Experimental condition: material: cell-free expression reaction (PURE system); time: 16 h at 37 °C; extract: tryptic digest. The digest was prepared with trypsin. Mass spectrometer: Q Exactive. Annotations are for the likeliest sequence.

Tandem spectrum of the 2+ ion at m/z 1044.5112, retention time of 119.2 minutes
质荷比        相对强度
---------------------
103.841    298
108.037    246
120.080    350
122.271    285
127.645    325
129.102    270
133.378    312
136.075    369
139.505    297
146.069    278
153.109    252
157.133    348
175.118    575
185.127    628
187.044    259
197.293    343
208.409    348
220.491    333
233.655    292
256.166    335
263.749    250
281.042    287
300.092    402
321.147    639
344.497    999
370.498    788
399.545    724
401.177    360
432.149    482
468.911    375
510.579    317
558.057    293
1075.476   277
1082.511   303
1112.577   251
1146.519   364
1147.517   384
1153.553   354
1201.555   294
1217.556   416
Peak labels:
| m/z | ion |
|---|---|
| 175.118 | y1 +R |
| 1075.476 | y8 |
| 1146.519 | y9 +A |
| 1217.556 | y10 +A |
| 185.127 | b2 +AI |
| 256.166 | b3 +A |
| 1153.553 | y10-CH4SO |
| 157.133 | a2 |
| 120.080 | F immonium |
| 136.075 | Y immonium |
| 1147.517 | y9 M+1 |
Best candidate: AIALMEEIAANFSYEM[+15.9949]IR (strong, 90%)
Molecular formula: C92H146N22O29S2